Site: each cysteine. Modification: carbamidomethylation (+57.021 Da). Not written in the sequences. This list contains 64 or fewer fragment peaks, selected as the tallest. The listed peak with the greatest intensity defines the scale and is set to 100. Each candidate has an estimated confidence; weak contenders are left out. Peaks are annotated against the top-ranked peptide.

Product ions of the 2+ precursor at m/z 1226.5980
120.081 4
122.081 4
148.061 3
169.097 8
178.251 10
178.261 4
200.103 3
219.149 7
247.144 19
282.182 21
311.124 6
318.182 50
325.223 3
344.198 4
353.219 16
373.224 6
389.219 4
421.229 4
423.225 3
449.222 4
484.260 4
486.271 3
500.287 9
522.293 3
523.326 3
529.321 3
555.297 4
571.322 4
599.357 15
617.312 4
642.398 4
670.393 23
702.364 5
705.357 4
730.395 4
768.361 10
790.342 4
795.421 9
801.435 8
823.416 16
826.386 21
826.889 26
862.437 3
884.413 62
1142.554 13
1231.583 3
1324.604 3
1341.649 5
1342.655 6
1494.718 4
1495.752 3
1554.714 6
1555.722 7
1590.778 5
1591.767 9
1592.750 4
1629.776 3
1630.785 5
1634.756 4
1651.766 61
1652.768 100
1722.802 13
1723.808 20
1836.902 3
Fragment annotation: 1652.768: y15 iso1; 1651.766: y15; 318.182: b3; 282.182: int(PAL); 1723.808: y16 iso1; 247.144: b2; 353.219: int(PALA); 1722.802: y16; 801.435: b8; 219.149: a2; 1555.722: y14 iso1; 1554.714: y14; 311.124: y2; 1590.778: b15; 617.312: b6; 421.229: a4; 730.395: b7; 120.081: Imm-F; 449.222: b4; 423.225: int(PPEV); 522.293: int(PPEVV); 862.437: y8; 148.061: y1
Top hit: FVAMPALAPPEVVMDPALAAQYE + a sodium ion in place of a proton (+21.982 Da) (site open)
Assignment confidence: 40%
Measured neutral mass: 2451.181 Da

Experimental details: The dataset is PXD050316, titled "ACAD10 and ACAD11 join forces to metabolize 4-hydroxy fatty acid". The sample comes from Homo sapiens. Recorded for this sample: material: cell lysate affinity pull-down; extract: anti-HA pull-down. Digestion enzyme: Glu-C. Peptides were fragmented with HCD and the spectra were recorded on Orbitrap Fusion Lumos.